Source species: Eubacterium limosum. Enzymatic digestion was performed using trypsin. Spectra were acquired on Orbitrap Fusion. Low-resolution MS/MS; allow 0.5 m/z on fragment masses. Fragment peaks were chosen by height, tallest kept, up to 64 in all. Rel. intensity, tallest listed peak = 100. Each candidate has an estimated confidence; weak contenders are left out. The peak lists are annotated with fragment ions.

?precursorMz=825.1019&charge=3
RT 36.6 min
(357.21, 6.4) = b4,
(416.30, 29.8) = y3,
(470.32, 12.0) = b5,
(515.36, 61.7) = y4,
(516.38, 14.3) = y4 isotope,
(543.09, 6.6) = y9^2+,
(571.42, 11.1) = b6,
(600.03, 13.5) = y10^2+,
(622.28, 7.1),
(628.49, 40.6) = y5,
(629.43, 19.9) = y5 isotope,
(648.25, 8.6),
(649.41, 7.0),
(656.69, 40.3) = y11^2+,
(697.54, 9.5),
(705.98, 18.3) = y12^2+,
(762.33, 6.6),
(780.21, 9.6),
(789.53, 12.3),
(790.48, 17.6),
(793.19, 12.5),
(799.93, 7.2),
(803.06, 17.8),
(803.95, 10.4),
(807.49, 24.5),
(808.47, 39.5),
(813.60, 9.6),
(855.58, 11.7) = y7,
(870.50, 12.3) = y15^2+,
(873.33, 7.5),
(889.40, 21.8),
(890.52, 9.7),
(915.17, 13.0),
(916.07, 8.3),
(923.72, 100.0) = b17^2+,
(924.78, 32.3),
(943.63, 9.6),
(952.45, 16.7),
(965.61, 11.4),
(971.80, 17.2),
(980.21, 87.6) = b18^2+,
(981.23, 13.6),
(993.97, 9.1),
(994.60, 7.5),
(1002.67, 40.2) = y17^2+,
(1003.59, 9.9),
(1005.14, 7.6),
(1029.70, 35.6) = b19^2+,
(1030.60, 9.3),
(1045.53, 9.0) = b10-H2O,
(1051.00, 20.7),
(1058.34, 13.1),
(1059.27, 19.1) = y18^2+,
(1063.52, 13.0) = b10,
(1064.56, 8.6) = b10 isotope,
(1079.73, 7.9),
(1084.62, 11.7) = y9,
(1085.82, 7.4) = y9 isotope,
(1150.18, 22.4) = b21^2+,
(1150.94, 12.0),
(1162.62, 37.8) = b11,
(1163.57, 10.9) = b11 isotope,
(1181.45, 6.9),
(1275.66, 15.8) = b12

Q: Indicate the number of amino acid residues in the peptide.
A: Residues: 22.

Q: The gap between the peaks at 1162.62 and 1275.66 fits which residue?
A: gap=113.04; residue=leucine or isoleucine (L/I); residue mass=113.08

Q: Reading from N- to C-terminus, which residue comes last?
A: Arginine, symbol R.

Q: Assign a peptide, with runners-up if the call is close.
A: AGEVITYDDVVLNNDNLIVQLR
Match probability: 99%
Other possibilities: nothing close